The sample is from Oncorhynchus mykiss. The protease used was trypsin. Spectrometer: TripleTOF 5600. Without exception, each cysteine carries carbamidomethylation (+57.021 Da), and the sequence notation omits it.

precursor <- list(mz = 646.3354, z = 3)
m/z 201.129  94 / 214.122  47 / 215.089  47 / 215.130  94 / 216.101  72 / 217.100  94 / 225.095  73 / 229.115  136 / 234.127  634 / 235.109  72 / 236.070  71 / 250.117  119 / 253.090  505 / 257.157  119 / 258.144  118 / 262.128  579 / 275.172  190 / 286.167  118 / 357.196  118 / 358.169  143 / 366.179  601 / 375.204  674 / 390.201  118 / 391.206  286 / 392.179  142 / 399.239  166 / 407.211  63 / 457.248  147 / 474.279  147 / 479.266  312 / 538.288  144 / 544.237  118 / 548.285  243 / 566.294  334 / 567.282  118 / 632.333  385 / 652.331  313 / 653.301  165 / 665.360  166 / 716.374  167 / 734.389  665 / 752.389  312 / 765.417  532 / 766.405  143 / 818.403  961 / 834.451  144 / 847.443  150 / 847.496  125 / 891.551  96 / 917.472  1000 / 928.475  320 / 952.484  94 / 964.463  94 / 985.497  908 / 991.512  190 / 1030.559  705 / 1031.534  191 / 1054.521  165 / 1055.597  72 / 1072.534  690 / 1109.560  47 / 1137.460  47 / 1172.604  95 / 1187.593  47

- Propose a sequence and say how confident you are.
  DHLLSVSLSGYINYLDK
Probability correct: 0.99
Alternative assignments: -

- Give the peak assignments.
  985.497 [y8] | 1072.534 [y9] | 734.389 [b7-18] | 366.179 [b3] | 765.417 [y6] | 253.090 [b2] | 566.294 [b5] | 928.475 [y7] | 652.331 [y5] | 479.266 [b4] | 752.389 [b7] | 548.285 [b5-18] | 991.512 [b10-18] | 665.360 [b6] | 1054.521 [y9-18] | 538.288 [y4] | 834.451 [y15-17^2+] | 392.179 [internal YLD] | 258.144 [internal LSG] | 1172.604 [b11] | 225.095 [a2]